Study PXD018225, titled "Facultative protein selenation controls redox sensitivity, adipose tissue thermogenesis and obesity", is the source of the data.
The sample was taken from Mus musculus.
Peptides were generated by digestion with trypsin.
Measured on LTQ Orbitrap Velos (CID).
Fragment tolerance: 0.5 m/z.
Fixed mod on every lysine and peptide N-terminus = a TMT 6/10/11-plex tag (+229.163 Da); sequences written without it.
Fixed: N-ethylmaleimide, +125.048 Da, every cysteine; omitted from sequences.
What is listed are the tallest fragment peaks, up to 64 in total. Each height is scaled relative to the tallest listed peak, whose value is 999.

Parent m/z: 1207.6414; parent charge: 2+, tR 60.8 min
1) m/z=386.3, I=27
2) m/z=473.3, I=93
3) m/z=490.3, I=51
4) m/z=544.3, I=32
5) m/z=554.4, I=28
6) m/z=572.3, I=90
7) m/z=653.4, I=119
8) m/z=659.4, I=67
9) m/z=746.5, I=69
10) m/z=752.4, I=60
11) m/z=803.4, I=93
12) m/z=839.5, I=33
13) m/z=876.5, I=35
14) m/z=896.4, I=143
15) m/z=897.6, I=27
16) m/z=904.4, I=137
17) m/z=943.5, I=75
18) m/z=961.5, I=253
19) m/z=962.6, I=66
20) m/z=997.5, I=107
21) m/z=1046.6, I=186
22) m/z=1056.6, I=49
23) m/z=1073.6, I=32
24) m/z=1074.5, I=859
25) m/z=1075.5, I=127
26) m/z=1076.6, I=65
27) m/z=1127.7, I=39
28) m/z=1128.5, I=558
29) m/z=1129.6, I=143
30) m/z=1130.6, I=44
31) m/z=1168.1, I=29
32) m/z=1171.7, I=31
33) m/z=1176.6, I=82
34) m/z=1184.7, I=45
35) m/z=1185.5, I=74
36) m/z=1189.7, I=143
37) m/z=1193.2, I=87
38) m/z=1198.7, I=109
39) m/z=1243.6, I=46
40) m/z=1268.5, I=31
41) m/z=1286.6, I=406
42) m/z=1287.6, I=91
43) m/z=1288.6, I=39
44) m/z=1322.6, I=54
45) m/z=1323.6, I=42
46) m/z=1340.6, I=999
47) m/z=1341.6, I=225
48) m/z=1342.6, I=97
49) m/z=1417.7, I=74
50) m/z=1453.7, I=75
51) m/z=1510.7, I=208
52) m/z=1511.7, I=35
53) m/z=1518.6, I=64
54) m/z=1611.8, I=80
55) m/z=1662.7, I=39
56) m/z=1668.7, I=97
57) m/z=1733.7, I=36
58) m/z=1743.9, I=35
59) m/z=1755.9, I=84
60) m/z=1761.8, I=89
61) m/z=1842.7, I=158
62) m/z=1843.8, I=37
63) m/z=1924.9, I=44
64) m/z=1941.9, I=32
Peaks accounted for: 386.3 = b2 | 473.3 = b3 | 490.3 = y2 | 544.3 = a4 | 554.4 = b4-H2O | 572.3 = b4 | 653.4 = y3 | 659.4 = b5 | 746.5 = b6 | 752.4 = y4 | 803.4 = b7 | 839.5 = y5 | 876.5 = a8 | 896.4 = y6 | 897.6 = y6 isotope | 904.4 = b8 | 943.5 = b9-H2O | 961.5 = b9 | 962.6 = b9 isotope | 997.5 = y7 | 1046.6 = a10 | 1056.6 = b10-H2O | 1074.5 = b10 | 1075.5 = b10 isotope | 1128.5 = y8 | 1129.6 = y8 isotope | 1171.7 = b11 | 1198.7 = prec-H2O++ | 1243.6 = y9 | 1268.5 = b12-H2O | 1286.6 = b12 | 1287.6 = b12 isotope | 1322.6 = y10-H2O | 1340.6 = y10 | 1341.6 = y10 isotope | 1417.7 = b13 | 1453.7 = y11 | 1510.7 = y12 | 1511.7 = y12 isotope | 1518.6 = b14 | 1611.8 = y13 | 1662.7 = b16 | 1668.7 = y14 | 1743.9 = b17-H2O | 1755.9 = y15 | 1761.8 = b17 | 1842.7 = y16 | 1843.8 = y16 isotope | 1941.9 = y17
Candidate: GVSVSSGTGLPDMTGSVYNK
Reliability: 0.99
Modified residues: only the fixed ones; Molecular formula: C98[13C]8H174N24[15N]2O35S; Explained intensity: 88%; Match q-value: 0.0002; Taxon: Mus musculus; Precursor neutral mass: 2413.268 Da; Order not fixed by the main ion series: G1-V2, N19-K20